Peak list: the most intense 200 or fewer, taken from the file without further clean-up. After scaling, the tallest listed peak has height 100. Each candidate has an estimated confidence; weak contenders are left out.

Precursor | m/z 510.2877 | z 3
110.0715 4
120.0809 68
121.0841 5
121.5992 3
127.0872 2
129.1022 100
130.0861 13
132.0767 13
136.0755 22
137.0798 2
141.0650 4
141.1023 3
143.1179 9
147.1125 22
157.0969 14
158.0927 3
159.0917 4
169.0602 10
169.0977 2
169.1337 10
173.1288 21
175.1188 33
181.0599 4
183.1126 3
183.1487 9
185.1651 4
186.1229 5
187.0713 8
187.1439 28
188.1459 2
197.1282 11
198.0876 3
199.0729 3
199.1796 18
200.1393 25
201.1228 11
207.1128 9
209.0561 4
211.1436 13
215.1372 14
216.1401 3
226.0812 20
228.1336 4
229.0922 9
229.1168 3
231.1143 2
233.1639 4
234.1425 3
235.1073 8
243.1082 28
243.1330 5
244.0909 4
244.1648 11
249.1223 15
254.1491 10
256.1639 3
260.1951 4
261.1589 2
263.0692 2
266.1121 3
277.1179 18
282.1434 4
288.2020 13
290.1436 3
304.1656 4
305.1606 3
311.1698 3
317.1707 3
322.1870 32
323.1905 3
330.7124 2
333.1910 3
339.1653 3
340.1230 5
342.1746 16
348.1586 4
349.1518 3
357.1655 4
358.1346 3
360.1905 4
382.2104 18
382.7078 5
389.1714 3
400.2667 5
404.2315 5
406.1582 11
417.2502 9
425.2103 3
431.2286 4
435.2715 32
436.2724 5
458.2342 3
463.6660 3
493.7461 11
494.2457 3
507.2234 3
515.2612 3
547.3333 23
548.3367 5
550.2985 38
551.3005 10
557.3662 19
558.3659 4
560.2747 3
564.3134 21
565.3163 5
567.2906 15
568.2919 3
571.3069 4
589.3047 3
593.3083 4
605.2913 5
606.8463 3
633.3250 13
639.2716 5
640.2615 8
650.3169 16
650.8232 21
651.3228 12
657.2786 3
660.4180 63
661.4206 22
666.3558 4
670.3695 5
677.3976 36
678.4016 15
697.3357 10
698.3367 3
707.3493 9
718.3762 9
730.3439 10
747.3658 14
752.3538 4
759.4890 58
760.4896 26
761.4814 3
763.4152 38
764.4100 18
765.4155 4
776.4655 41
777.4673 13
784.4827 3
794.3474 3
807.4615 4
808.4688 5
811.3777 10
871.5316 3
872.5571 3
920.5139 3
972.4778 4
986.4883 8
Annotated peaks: y1 +K 147.1125 | y2 +P 244.1648 | y3 +R 400.2667 | y4 +F 547.3333 | y5 +I 660.4180 | y5++ 330.7124 | y6 +V 759.4890 | b2 +EG 187.0713 | b6 657.2786 | y1-H2O 129.1022 | y1-NH3 130.0861 | y10-NH3++ 606.8463 | b2-H2O 169.0602 | b3-H2O 282.1434 | b6-H2O 639.2716 | b6-NH3 640.2615 | b7-H2O 752.3538 | internal ENN-H2O 340.1230 | internal NNI 342.1746 | internal ENN 358.1346 | imm(F) 120.0809 | imm(F) M+1 121.0841 | y4 M+1 548.3367 | y5 M+1 661.4206 | y6 M+1 760.4896
Candidate: EGLENNIVIFRPK
Estimated confidence: 99%
PTMs: none
Calculated monoisotopic mass: 1527.8409 Da
Mass error: +0.2 ppm
Matched intensity: 30%
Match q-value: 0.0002
Protein match: Protein disulfide-isomerase (A0A7M7G183)
Protein's organism: Nasonia vitripennis
Neutral mass: 1527.841 Da
Likely co-fragmented peptide: AKFEELNM(ox)DLFR, 3+, precursor 510.25. Ions: y1 175.1188 | b2 200.1393 | y2 322.1870 | y3 435.2715 | y4 550.2985 | b5 605.2913 | y5 697.3357 | b6 718.3762 | y6 811.3777

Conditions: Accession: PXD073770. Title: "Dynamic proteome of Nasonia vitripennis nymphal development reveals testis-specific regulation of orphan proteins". The biological material was derived from Nasonia vitripennis. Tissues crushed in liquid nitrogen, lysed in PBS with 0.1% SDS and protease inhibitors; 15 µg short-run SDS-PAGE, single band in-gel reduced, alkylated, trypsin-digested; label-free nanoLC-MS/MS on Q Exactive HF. The peptides come from proteins digested with trypsin. The spectra were recorded on Q Exactive HF.